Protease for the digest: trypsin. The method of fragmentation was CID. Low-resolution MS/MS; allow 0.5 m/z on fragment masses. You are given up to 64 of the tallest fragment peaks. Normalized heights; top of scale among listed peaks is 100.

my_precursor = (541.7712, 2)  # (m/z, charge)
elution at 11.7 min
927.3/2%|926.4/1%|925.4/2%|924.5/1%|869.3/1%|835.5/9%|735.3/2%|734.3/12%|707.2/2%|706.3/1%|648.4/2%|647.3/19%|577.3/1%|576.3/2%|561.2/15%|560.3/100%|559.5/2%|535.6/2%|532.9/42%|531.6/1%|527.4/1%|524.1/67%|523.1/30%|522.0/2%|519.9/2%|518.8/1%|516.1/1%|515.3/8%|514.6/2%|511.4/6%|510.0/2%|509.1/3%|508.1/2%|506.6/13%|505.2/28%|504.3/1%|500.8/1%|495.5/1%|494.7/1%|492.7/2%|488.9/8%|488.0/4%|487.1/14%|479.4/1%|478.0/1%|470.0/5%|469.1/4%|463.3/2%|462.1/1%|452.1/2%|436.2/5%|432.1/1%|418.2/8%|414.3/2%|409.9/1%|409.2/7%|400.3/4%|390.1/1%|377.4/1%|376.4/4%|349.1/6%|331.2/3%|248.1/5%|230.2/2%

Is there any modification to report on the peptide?
Reportable modification: yes; carbamidomethylation on C1 and a TMT 6/10/11-plex tag on K8.

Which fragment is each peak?
y1 376.4
y2 463.3
y3 560.3
y4 647.3
y5 734.3
y6 835.5
b2 248.1
b3 349.1
b4 436.2
b5 523.1
b3-H2O 331.2
b5-H2O 505.2
y6++ or b4-H2O 418.2
prec-H2O++ 532.9
y1 M+1 377.4
y3 M+1 561.2
y4 M+1 648.4
y5 M+1 735.3

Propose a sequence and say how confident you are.
C(cam)STSSPSK(tmt)
Confidence: 99%

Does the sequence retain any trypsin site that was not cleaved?
Count: 0.

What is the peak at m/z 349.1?
That peak, m/z 349.1, is b3: the first 3 residues (CST), charge 1+.

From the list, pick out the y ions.
y1, y2, y3, y4, y5 and y6.